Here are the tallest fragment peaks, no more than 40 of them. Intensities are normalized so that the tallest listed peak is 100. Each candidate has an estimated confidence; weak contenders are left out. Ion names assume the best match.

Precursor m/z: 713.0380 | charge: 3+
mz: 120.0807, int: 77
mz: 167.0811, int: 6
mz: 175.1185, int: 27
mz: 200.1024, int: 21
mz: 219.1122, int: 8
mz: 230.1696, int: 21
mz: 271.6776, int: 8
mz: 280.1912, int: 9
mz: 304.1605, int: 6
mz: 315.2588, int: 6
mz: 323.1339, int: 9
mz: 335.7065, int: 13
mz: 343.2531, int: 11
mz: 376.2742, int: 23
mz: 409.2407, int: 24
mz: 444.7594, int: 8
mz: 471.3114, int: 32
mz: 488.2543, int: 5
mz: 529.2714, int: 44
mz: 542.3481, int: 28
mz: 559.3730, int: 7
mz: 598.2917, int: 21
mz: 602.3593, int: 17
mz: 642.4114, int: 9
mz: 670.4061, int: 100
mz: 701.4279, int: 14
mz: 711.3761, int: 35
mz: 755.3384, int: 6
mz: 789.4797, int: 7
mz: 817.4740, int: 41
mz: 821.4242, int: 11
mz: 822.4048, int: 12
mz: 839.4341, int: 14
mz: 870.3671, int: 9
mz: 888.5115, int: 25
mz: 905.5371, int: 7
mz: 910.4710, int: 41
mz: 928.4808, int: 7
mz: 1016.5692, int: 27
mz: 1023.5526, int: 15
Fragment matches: y_1+ +R 175.1185 | y_2+ +E 304.1605 | y_4+ +PQ 529.2714 | b_1+ +[TMT6plex]-I 343.2531 | b_2+ +Q 471.3114 | b_3+ +A 542.3481 | b_4+ +Q 670.4061 | b_5+ +F 817.4740 | b_6+ +A 888.5115 | b_7+ +Q 1016.5692 | y_5-H3PO4+ 598.2917 | y_6-H3PO4+ 711.3761 | y_7-H3PO4+ 839.4341 | y_8-H3PO4+ 910.4710 | y_9-H3PO4+ 1023.5526 | a_1+ 315.2588 | a_4+ 642.4114 | a_5+ 789.4797 | internal QA 200.1024 | internal FA 219.1122 | immonium F 120.0807 | tag ion 230.1696
Likeliest peptide: [TMT6plex]-IQAQFAQLAQLS[Phospho]PQER
How sure: 99%
Chemical formula: C88[13C]4H151N25[15N]O30P
Monoisotopic mass: 2136.0932 Da
Error: -0.5 ppm
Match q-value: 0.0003
Neutral mass: 2136.092 Da
Stretches of unproven order: L8-S12, P13-Q14

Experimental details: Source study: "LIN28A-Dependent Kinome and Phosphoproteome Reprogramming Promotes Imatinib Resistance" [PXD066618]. Source organism: Homo sapiens. Conditions of this sample: material: cells; medium: IMDM with GlutaMAX and 10% fetal bovine serum; extract: pSer/pThr phosphopeptides (Ti4+-IMAC). Cleavage enzyme: trypsin. Instrument: Q Exactive Plus (fragmentation by HCD).